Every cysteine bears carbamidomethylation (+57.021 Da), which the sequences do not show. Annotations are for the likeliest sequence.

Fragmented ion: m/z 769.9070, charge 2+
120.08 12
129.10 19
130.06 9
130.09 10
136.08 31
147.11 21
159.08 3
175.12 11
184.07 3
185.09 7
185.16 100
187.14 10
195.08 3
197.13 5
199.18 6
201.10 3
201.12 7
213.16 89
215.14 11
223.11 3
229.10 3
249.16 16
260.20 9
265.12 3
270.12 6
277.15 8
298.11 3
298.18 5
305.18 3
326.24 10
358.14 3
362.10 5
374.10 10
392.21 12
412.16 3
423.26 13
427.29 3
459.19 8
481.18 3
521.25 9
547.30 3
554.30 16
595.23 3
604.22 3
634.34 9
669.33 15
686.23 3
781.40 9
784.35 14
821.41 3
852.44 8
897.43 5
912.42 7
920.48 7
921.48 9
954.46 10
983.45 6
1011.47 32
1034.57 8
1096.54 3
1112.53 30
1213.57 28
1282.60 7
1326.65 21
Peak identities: y1 = 147.11, y2 = 260.20, y3 = 423.26, y4 = 554.30, y5 = 669.33, y6 = 784.35, y7 = 897.43, y8 = 954.46, y9 = 1011.47, y10 = 1112.53, y11 = 1213.57, y12 = 1326.65, b2 = 213.16, b3 = 326.24, b4 = 427.29, y1-H2O = 129.10, y1-NH3 = 130.09, a2 = 185.16, int. TG = 159.08, int. LT-CO = 187.14, int. LT-H2O = 197.13, int. LT = 215.14, int. YL-CO = 249.16, int. YL = 277.15, int. DDM = 362.10, Imm-Y = 136.08
Possible sequences: {"VILTTGGIDDMYLK": "near certain"}
Modifications: none
Chemical formula: C69H115N15O22S
Matched intensity: 71%
Bonds covered: 12 of 13
Observed mass: 1537.799 Da
Peptide ends: one end was not made by the enzyme
Order taken from the database: V1-I2

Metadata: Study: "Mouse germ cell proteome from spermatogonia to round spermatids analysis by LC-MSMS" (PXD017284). Sample organism: Mus musculus. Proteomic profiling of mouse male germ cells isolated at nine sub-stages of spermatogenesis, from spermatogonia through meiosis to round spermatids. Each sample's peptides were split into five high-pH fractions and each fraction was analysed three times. Recorded for this sample: material: male germ cells; fraction: fraction 3. Cleaved with trypsin. Instrument: Q Exactive HF; fragmentation: HCD.